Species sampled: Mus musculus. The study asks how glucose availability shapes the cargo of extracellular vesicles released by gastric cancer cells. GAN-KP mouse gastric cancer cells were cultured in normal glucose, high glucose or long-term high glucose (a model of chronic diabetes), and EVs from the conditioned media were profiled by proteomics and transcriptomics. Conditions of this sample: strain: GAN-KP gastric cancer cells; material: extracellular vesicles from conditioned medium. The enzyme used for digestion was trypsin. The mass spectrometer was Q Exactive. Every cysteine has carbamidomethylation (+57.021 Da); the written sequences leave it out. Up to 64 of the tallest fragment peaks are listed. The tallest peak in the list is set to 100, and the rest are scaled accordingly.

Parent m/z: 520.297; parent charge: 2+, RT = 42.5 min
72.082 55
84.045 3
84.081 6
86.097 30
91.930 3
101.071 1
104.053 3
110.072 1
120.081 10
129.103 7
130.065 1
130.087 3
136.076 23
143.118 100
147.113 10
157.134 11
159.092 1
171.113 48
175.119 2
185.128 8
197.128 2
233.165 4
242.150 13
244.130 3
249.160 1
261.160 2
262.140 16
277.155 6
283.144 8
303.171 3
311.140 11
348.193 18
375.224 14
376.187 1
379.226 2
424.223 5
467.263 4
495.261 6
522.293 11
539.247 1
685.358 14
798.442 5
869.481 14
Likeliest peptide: AVALYFIDK 99%
Elemental formula: C51H78N10O13
Calculated monoisotopic mass: 1038.5750 Da
Intensity explained: 95%
Backbone bonds with an ion: 7 of 8
Order not shown by the fragments: A1-V2
Peaks accounted for: 147.113 = y1 | 262.140 = y2 | 375.224 = y3 | 522.293 = y4 | 685.358 = y5 | 798.442 = y6 | 869.481 = y7 | 171.113 = b2 | 242.150 = b3 | 129.103 = y1-18 | 130.087 = y1-17 | 244.130 = y2-18 | 143.118 = a2 | 157.134 = int AL-28 | 185.128 = int AL | 233.165 = int FI-28 | 249.160 = int LY-28 | 261.160 = int FI | 277.155 = int LY | 283.144 = int YF-28 | 311.140 = int YF | 348.193 = int ALY | 376.187 = int FID | 424.223 = int LYF | 495.261 = int ALYF | 539.247 = int YFID | 72.082 = immonium V | 84.081 = immonium K-17 | 86.097 = immonium L/I | 120.081 = immonium F | 136.076 = immonium Y